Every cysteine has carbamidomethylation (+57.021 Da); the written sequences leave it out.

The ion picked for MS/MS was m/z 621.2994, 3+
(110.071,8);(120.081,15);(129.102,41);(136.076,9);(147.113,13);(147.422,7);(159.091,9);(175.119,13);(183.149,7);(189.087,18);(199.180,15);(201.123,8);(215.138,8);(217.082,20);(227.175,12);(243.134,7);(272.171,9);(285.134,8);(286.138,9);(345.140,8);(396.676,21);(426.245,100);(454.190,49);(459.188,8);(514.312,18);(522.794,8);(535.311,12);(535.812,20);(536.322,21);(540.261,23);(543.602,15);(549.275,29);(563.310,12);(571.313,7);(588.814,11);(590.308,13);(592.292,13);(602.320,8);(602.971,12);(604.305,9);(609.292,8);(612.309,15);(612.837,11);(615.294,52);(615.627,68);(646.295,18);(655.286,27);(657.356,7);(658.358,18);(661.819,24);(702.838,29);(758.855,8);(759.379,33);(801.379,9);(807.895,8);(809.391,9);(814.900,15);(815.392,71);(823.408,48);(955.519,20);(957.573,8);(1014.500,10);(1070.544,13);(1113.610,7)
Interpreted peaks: 615.627 = p-NH3^3, 615.294 = p-H2O^3, 454.190 = y7^2, 823.408 = y13^2, 759.379 = y12^2, 549.275 = y13^3, 702.838 = y11^2, 655.286 = y5, 661.819 = b11^2, 540.261 = y4, 396.676 = y6^2, 955.519 = b8, 217.082 = b2, 189.087 = a2, 646.295 = y10^2, 199.180 = int(LL-CO), 814.900 = y13-NH3^2, 120.081 = Imm-F, 1070.544 = b9, 175.119 = y1, 592.292 = y14^3, 227.175 = int(LL), 604.305 = b10^2, 110.071 = Imm-H, 345.140 = b3, 571.313 = b5
Best hit: SEQLLRIDDHDFSMR, probability 0.99
Mods: none; Molecular formula: C78H124N24O27S; Calculated mass: 1860.8788 Da; Bond coverage: 10 of 14; Precursor neutral mass: 1860.876 Da; Order taken from the database: R6-D8, F12-M14

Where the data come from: Sample details: run type: standard. Acquired with HCD fragmentation. These are synthetic peptides, not a digest.